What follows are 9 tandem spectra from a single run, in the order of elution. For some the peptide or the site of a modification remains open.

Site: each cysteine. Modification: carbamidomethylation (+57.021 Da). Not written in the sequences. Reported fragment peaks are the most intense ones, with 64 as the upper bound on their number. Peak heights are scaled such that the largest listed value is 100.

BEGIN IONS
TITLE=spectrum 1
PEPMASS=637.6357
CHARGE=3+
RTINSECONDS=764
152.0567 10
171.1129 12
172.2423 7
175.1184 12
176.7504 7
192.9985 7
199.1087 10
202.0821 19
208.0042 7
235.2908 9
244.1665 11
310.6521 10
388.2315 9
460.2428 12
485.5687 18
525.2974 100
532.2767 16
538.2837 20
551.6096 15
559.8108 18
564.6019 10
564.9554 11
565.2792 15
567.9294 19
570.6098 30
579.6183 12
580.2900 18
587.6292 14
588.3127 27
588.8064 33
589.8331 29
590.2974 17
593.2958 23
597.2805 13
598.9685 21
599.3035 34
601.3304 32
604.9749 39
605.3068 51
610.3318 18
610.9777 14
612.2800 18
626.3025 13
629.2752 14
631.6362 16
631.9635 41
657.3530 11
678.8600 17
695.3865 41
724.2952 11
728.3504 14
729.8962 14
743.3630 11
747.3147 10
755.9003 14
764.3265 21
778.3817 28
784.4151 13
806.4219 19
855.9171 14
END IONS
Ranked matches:
* SNGPTHTS[Phospho]PTRPTPQPR - 0.90
Mods: phosphorylation on S8
Formula: C76H124N27O29P
Matched intensity: 41%
Cleavages seen: 5 of 16
Species: Mus musculus
Assigned peaks: 175.1184 = y1; 695.3865 = y6; 525.2974 = y9²⁺; 778.3817 = y13²⁺; 570.6098 = y15³⁺; 202.0821 = b2; 559.8108 = y10-H3PO4²⁺; 610.3318 = y11-H3PO4²⁺; 678.8600 = y12-H3PO4²⁺; 806.4219 = y15-H3PO4²⁺; 764.3265 = b8-H3PO4; 604.9749 = prec-H3PO4³⁺; 631.6362 = prec-H2O³⁺; 631.9635 = prec-NH3³⁺; 605.3068 = prec-H3PO4³⁺ iso1

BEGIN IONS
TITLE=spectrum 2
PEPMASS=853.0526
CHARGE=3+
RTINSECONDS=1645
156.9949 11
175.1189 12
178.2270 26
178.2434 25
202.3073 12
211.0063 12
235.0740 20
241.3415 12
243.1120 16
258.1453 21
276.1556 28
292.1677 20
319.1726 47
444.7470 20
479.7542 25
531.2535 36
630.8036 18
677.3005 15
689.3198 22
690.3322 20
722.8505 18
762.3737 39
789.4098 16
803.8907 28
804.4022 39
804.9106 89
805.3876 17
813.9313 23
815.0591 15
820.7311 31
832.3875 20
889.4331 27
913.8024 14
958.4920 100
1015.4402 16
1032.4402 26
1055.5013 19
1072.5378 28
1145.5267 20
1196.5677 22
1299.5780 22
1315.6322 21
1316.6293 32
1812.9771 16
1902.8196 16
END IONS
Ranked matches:
* SM[Oxidation]ES[Phospho]LRQDSLNQNPVSQRDEK - 0.55
* SM[Oxidation]ESLRQDS[Phospho]LNQNPVSQRDEK - 0.25
* S[Phospho]M[Oxidation]ESLRQDSLNQNPVSQRDEK - 0.10
Too few site-determining ions to place the modification firmly.
Species: Mus musculus
Assigned peaks for the first candidate: 276.1556 = y2; 762.3737 = y6; 958.4920 = y8; 479.7542 = y8²⁺; 1072.5378 = y9; 235.0740 = b2; 258.1453 = y2-H2O; 1055.5013 = y9-NH3; 1032.4402 = b9-H3PO4; 1145.5267 = b10-H3PO4

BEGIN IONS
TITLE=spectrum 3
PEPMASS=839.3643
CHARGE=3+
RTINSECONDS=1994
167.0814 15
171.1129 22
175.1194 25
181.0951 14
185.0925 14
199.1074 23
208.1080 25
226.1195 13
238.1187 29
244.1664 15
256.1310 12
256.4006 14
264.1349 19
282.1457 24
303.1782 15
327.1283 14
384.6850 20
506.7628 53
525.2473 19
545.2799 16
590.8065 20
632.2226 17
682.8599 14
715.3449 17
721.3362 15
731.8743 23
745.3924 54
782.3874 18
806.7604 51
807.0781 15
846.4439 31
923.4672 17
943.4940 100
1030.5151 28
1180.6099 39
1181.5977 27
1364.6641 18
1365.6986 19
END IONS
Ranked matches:
* AAPTTSSSSS[Phospho]PPSPAS[Phospho]PTSLNQGAR - 0.30
* AAPTTS[Phospho]SSSSPPSPAS[Phospho]PTSLNQGAR - 0.10
* AAPTTSSSSSPPS[Phospho]PAS[Phospho]PTSLNQGAR - 0.10
* AAPTTSSSS[Phospho]SPPSPAS[Phospho]PTSLNQGAR - 0.10
Too few site-determining ions to place the modification firmly.
Assigned peaks for the first candidate: 175.1194 = y1; 303.1782 = y3; 545.2799 = y5; 745.3924 = y7; 846.4439 = y8; 943.4940 = y9; 506.7628 = y10-H3PO4²⁺; 1180.6099 = y12-H3PO4; 590.8065 = y12-H3PO4²⁺; 238.1187 = int SPA-H2O; 256.1310 = int SPA; 264.1349 = int PPS-H2O; 282.1457 = int PPS

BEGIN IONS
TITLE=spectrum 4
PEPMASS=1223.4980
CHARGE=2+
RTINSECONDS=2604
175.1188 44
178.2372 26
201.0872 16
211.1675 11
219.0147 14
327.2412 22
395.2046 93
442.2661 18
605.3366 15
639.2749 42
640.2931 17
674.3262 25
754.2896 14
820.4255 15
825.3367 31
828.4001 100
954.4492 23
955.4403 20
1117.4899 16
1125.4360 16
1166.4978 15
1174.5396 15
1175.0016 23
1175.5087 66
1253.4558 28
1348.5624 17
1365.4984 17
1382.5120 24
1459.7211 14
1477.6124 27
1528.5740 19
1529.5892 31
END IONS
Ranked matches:
* KVVDYSQFQES[Phospho]DDADEDYGR - 0.99
Mods: phosphorylation on S11
Formula: C100H145N26O44P
Matched intensity: 42%
Cleavages seen: 9 of 19
Species: Mus musculus
Assigned peaks: 175.1188 = y1; 395.2046 = y3; 639.2749 = y5; 754.2896 = y6; 825.3367 = y7; 327.2412 = b3; 442.2661 = b4; 605.3366 = b5; 820.4255 = b7; 1253.4558 = y11-H3PO4; 1528.5740 = y13-H3PO4; 1529.5892 = y13-H3PO4 iso1

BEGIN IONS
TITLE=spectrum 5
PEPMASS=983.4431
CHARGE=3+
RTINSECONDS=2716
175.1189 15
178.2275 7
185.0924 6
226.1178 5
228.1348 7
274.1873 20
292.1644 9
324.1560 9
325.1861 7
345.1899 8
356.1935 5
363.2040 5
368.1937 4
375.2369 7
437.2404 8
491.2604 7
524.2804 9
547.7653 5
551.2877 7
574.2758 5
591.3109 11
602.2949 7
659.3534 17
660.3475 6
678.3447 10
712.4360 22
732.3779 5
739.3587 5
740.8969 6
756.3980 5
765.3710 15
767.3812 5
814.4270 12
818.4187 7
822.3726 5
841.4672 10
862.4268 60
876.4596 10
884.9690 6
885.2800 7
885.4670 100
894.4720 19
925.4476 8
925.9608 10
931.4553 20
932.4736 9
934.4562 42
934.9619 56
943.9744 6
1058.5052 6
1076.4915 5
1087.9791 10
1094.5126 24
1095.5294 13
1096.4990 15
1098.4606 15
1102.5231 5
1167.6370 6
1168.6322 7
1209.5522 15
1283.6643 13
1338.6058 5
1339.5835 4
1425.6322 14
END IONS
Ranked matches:
* YKAQPAPPELNSESEDYS[Phospho]PSSSETVR - 0.90
Mods: phosphorylation on S18
Formula: C122H187N32O51P
Matched intensity: 38%
Cleavages seen: 12 of 25
Species: Mus musculus
Assigned peaks: 175.1189 = y1; 274.1873 = y2; 375.2369 = y3; 591.3109 = y5; 678.3447 = y6; 765.3710 = y7; 862.4268 = y8; 292.1644 = b2; 363.2040 = b3; 491.2604 = b4; 659.3534 = b6; 756.3980 = b7; 574.2758 = y5-NH3; 931.4553 = y9-H3PO4; 1094.5126 = y10-H3PO4; 547.7653 = y10-H3PO4²⁺; 1209.5522 = y11-H3PO4; 1338.6058 = y12-H3PO4; 1425.6322 = y13-H3PO4; 1096.4990 = y20-H3PO4²⁺; 345.1899 = b3-H2O; 324.1560 = int PPE; 368.1937 = int AQPA; 437.2404 = int PPEL

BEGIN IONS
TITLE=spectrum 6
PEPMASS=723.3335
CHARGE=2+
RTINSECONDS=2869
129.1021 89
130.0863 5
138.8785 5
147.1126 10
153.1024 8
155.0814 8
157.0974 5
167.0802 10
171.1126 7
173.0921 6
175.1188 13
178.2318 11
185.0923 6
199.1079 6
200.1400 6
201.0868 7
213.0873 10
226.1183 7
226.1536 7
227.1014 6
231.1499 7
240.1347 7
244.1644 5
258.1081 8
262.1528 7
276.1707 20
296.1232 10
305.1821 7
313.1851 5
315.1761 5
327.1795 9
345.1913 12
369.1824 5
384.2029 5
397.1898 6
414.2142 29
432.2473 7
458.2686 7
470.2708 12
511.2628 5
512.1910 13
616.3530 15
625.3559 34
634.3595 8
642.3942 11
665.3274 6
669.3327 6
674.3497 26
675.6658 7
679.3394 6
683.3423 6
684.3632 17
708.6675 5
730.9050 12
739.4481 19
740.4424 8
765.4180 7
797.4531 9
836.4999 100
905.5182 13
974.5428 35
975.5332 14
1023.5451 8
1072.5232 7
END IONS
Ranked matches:
* KFS[Phospho]S[Phospho]PPPLAVSR - 0.99
Mods: phosphorylation on S3 and phosphorylation on S4
Formula: C59H98N16O22P2
Matched intensity: 31%
Cleavages seen: 6 of 11
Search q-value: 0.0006
Species: Mus musculus
Assigned peaks: 175.1188 = y1; 262.1528 = y2; 642.3942 = y6; 739.4481 = y7; 836.4999 = y8; 276.1707 = b2; 313.1851 = y6-NH3²⁺; 905.5182 = y9-H3PO4; 1072.5232 = y10-H3PO4; 345.1913 = b3-H3PO4; 512.1910 = b4-H3PO4; 674.3497 = prec-H3PO4²⁺

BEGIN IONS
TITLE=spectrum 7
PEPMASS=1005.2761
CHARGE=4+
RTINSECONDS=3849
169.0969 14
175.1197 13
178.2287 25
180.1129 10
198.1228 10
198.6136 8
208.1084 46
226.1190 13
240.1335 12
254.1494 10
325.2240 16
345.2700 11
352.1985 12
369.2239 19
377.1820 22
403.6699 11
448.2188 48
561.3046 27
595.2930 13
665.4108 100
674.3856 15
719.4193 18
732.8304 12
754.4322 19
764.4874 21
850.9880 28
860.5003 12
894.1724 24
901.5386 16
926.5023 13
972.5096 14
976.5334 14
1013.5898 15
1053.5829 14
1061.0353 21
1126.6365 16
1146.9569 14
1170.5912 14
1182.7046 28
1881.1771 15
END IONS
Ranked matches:
* QPPAALIKPASS[Phospho]PPSQSASPVKPPS[Phospho]PGTPALHVPAKPPR - 0.35
* QPPAALIKPASSPPSQSAS[Phospho]PVKPPS[Phospho]PGTPALHVPAKPPR - 0.25
* QPPAALIKPAS[Phospho]SPPSQSASPVKPPS[Phospho]PGTPALHVPAKPPR - 0.10
* QPPAALIKPASSPPSQS[Phospho]ASPVKPPS[Phospho]PGTPALHVPAKPPR - 0.05
Too few site-determining ions to place the modification firmly.
Assigned peaks for the first candidate: 175.1197 = y1; 369.2239 = y3; 665.4108 = y6; 764.4874 = y7; 901.5386 = y8; 1182.7046 = y11; 719.4193 = y14²⁺; 926.5023 = y27³⁺; 226.1190 = b2; 352.1985 = y3-NH3; 850.9880 = y17-H3PO4²⁺; 1053.5829 = y20-NH3²⁺; 208.1084 = b2-H2O; 377.1820 = b4-NH3; 448.2188 = b5-NH3; 561.3046 = b6-NH3; 674.3856 = b7-NH3; 198.1228 = a2; 169.0969 = int PA; 240.1335 = int PAA; 325.2240 = int PVK

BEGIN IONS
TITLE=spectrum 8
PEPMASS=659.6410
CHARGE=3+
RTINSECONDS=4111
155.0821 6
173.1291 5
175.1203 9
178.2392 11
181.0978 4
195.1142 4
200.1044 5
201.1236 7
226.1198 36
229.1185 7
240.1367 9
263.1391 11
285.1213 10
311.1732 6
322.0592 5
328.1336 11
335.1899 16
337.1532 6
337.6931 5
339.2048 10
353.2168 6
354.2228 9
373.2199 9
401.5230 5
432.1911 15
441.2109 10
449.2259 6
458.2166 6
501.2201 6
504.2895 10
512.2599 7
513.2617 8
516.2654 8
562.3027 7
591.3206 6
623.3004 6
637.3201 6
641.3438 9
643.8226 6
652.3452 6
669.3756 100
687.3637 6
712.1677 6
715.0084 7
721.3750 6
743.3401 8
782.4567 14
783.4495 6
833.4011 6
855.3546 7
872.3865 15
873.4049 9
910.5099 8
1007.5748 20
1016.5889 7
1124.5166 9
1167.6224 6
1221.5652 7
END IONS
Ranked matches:
* S[Phospho]QSFPDVEPQLPQAPTR - 0.75
* SQS[Phospho]FPDVEPQLPQAPTR - 0.20
Too few site-determining ions to place the modification firmly.
Species: Mus musculus
Assigned peaks for the first candidate: 175.1203 = y1; 373.2199 = y3; 669.3756 = y6; 335.1899 = y6²⁺; 782.4567 = y7; 910.5099 = y8; 1007.5748 = y9; 504.2895 = y9²⁺; 652.3452 = y6-NH3; 285.1213 = b3-H3PO4; 432.1911 = b4-H3PO4; 743.3401 = b7-H3PO4; 872.3865 = b8-H3PO4; 200.1044 = int QA; 201.1236 = int VE-CO; 226.1198 = int PQ; 229.1185 = int VE; 339.2048 = int PQL

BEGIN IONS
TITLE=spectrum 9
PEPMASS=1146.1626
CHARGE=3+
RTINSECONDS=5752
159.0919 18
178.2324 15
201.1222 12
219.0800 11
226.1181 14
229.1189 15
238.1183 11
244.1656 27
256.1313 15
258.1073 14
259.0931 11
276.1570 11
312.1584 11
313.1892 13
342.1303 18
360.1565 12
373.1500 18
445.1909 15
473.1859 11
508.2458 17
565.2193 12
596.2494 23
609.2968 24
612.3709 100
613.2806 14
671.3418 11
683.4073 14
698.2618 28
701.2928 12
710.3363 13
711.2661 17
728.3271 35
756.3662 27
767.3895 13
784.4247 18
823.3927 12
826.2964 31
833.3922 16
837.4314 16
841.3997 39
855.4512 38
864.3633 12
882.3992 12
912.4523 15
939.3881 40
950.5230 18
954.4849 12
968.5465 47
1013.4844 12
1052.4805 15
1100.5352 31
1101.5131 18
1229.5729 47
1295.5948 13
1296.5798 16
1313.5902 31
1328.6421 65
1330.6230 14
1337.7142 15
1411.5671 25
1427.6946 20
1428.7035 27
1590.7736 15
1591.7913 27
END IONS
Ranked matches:
* TPGLSQSLALSSDES[Phospho]LDMIDDEILDDGQS[Phospho]PK - 0.55
* TPGLSQSLALSS[Phospho]DESLDMIDDEILDDGQS[Phospho]PK - 0.25
* TPGLSQSLALS[Phospho]SDESLDMIDDEILDDGQS[Phospho]PK - 0.10
Too few site-determining ions to place the modification firmly.
Species: Mus musculus
Assigned peaks for the first candidate: 244.1656 = y2; 596.2494 = y5; 711.2661 = y6; 826.2964 = y7; 939.3881 = y8; 1052.4805 = y9; 1411.5671 = y12; 256.1313 = b3; 671.3418 = b7; 784.4247 = b8; 855.4512 = b9; 968.5465 = b10; 313.1892 = y3-H3PO4; 728.3271 = y7-H3PO4; 841.3997 = y8-H3PO4; 954.4849 = y9-H3PO4; 1313.5902 = y12-H3PO4; 238.1183 = b3-H2O; 767.3895 = b8-NH3; 950.5230 = b10-H2O
Likely also present: WGEAGAEYVVESTGVFTTMEK/2 at m/z 1146.03, with 276.1570 = y2; 373.1500 = b3; 508.2458 = y4; 609.2968 = y5; 701.2928 = b7; 756.3662 = y6; 864.3633 = b8; 912.4523 = y8; 1100.5352 = y10; 1229.5729 = y11; 1328.6421 = y12; 1590.7736 = y14

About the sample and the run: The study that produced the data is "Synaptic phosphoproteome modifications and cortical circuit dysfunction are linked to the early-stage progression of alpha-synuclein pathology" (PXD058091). Source organism: Mus musculus. Sample details: strain: C57; material: sensorimotor cortex homogenate; treatment: monomeric alpha-synuclein (control); time: 3 months post-injection; extract: phosphopeptide enrichment (PolyMAC). The peptides come from proteins digested with trypsin. The instrument in this experiment was Orbitrap Fusion Lumos; ions were fragmented by HCD.